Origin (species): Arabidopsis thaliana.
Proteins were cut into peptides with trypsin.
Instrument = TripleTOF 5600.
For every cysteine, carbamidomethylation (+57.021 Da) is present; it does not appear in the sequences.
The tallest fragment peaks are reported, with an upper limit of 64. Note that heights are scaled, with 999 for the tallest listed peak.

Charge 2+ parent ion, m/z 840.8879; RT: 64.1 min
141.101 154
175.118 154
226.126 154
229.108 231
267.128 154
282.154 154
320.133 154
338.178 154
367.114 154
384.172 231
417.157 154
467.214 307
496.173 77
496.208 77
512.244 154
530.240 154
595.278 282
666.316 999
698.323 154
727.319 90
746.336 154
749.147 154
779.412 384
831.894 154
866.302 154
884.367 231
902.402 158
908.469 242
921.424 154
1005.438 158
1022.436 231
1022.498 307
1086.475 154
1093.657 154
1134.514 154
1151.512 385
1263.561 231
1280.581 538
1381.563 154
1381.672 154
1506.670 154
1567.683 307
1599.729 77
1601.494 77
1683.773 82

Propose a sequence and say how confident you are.
IDATEENELAQEYR - 99%

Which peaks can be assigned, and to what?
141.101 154 ?
175.118 154 y1
226.126 154 ?
229.108 231 ?
267.128 154 ?
282.154 154 ?
320.133 154 ?
338.178 154 y2
367.114 154 ?
384.172 231 ?
417.157 154 DATE internal
467.214 307 y3
496.173 77 ?
496.208 77 ?
512.244 154 b5-H2O
530.240 154 b5
595.278 282 y4
666.316 999 y5
698.323 154 ?
727.319 90 ?
746.336 154 ?
749.147 154 ?
779.412 384 y6
831.894 154 precursor-H2O²⁺
866.302 154 ?
884.367 231 b8-H2O
902.402 158 ?
908.469 242 ?
921.424 154 ?
1005.438 158 y8-NH3
1022.436 231 ?
1022.498 307 y8
1086.475 154 b10
1093.657 154 ?
1134.514 154 y9-NH3
1151.512 385 y9
1263.561 231 y10-NH3
1280.581 538 y10
1381.563 154 ?
1381.672 154 ?
1506.670 154 b13
1567.683 307 y13
1599.729 77 ?
1601.494 77 ?
1683.773 82 ?

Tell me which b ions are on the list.
b5, b10 and b13.

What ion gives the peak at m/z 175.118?
The ion y1 accounts for m/z 175.118: the last residue (R), charge 1+.

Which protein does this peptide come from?
Protein disulfide isomerase-like 1-4 (PDIL1-4, Q9FF55), residues 159 to 172; number of other genes with the same peptide: 1.

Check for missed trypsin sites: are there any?
None present.